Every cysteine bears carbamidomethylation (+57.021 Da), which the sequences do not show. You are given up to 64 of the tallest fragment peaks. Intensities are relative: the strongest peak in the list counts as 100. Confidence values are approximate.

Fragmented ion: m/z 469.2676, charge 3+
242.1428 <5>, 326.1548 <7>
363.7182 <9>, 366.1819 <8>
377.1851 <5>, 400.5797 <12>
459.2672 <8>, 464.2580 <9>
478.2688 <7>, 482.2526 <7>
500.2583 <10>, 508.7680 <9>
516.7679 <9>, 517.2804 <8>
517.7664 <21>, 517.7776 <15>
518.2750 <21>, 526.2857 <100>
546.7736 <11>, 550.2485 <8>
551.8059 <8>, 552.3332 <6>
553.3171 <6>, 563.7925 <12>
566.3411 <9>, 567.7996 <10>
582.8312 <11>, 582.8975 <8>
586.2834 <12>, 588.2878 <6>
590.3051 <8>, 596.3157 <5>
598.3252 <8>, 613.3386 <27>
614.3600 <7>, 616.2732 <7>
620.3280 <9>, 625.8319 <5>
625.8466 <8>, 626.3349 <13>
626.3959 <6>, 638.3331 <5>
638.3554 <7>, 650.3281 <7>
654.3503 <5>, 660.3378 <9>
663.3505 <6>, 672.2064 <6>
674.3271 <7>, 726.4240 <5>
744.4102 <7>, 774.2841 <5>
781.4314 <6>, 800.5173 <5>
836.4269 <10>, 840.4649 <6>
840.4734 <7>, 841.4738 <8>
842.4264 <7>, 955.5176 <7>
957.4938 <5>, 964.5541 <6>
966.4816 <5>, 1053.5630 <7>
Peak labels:
363.7182 → y6^2
482.2526 → y4-18
500.2583 → y4
517.2804 → y9-18^2
517.7776 → y9-17^2
526.2857 → y9^2
582.8312 → y10^2
596.3157 → y5-17
613.3386 → y5
638.3331 → y11-17^2
663.3505 → b6-17
726.4240 → y6
840.4649 → y7
Best hit: IQIPNNILTHSR
ID confidence: 99%
PTMs: none
Elemental formula: C61H104N20O18
Theoretical neutral mass: 1404.7837 Da
Mass error: -2.0 ppm
Explained intensity: 34%
Cleavages seen: 6 of 11
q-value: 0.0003
Observed mass: 1404.781 Da
Order taken from the database: I1-Q2, P4-N5, T9-R12

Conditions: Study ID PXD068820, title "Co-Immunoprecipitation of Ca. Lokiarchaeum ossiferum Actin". The biological material was derived from Candidatus Lokiarchaeum ossiferum. Experimental condition: material: formaldehyde-crosslinked cell lysate; treatment: anti-Lokiactin antibody pull-down; extract: immunoprecipitation, on-bead digest. Digestion protease: trypsin. MS/MS acquired on timsTOF HT.